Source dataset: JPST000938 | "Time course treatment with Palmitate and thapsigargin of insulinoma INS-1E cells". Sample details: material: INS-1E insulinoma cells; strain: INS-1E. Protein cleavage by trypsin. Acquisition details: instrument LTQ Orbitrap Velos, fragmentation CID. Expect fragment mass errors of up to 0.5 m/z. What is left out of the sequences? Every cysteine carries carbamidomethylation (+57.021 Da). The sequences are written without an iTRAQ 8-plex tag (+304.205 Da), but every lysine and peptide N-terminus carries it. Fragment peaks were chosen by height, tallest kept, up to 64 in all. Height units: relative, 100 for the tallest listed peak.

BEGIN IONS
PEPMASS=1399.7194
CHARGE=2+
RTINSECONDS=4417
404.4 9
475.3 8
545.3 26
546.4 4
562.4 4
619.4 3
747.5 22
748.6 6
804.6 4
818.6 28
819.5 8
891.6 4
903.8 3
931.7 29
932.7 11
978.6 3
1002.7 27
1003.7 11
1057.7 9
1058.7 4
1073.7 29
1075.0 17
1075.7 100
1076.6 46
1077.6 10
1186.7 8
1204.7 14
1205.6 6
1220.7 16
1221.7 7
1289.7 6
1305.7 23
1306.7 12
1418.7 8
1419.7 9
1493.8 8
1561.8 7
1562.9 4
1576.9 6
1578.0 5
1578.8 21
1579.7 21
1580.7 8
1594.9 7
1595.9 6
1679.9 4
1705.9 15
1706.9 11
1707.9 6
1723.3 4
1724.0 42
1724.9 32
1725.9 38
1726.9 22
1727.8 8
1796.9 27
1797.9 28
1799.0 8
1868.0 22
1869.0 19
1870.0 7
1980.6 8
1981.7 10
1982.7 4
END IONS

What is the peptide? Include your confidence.
VASGQALAAFCLTEPSSGSDVASIR
How sure: firm
Other contenders: none in contention

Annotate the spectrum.
* 545.3 = y5
* 804.6 = y8
* 891.6 = y9
* 978.6 = y10
* 1075.7 = y11
* 1204.7 = y12
* 1305.7 = y13
* 1418.7 = y14
* 1578.8 = y15
* 1725.9 = y16
* 1796.9 = y17
* 1868.0 = y18
* 404.4 = b1
* 475.3 = b2
* 562.4 = b3
* 619.4 = b4
* 818.6 = b6
* 931.7 = b7
* 1002.7 = b8
* 1073.7 = b9
* 1220.7 = b10
* 1493.8 = b12
* 1594.9 = b13
* 1724.0 = b14
* 1057.7 = y11-H2O
* 1186.7 = y12-H2O
* 1561.8 = y15-NH3
* 1576.9 = b13-H2O
* 1705.9 = b14-H2O
* 903.8 = a7
* 747.5 = y7 or b5
* 546.4 = y5 isotope
* 819.5 = b6 isotope
* 932.7 = b7 isotope
* 1003.7 = b8 isotope
* 1076.6 = y11 isotope
* 1205.6 = y12 isotope
* 1221.7 = b10 isotope
* 1306.7 = y13 isotope
* 1562.9 = y15-NH3 isotope
* 1579.7 = y15 isotope
* 1595.9 = b13 isotope
* 1706.9 = b14-H2O isotope
* 1724.9 = b14 isotope
* 1726.9 = y16 isotope
* 1797.9 = y17 isotope
* 1869.0 = y18 isotope

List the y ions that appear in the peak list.
y5, y8, y9, y10, y11, y12, y13, y14, y15, y16, y17 and y18.

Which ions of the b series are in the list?
b1, b2, b3, b4, b6, b7, b8, b9, b10, b12, b13 and b14.

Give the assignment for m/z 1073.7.
The m/z 1073.7 peak is b9, meaning the first 9 residues (VASGQALAA), charge 1+.